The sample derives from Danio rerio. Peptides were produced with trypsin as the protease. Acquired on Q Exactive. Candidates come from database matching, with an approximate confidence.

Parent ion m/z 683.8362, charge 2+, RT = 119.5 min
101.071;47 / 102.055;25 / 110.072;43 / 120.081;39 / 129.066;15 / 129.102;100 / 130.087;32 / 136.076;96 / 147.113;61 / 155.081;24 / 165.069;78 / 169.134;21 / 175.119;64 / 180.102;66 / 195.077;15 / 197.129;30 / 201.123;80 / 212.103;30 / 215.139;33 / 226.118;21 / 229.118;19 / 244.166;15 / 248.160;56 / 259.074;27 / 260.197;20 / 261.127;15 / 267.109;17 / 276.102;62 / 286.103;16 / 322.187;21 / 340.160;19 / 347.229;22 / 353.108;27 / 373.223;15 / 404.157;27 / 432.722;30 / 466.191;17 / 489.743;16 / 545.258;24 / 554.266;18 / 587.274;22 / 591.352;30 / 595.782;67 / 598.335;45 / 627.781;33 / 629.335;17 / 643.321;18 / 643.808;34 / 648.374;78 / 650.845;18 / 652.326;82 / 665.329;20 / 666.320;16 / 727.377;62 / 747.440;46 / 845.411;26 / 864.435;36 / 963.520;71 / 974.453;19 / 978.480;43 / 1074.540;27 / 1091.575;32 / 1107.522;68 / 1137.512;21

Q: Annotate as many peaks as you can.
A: y1 +K at 147.113, y2 +T at 248.160, y3 +V at 347.229, y5 +PF at 591.352, y6 +G at 648.374, y7 +V at 747.440, y9 +SE at 963.520, y10 +Q at 1091.575, b2 +M(+15.99)Q at 276.102, b3 +Q at 404.157, y1-H2O at 129.102, y1-NH3 at 130.087, y10-NH3 at 1074.540, b2-CH4SO at 212.103, b2-NH3 at 259.074, b3-CH4SO at 340.160, immonium Q at 101.071, immonium E at 102.055, immonium F at 120.081

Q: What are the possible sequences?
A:
#1 M(+15.99)QQSEVGPFVTK (99%)
Likely interfering peptide: LM(+15.99)ENHEYLFR (2+, m/z 684.32): y1 at 175.119, b2 at 261.127, y2 at 322.187, y4 at 598.335, y5 at 727.377, y6 at 864.435, y7 at 978.480, y8 at 1107.522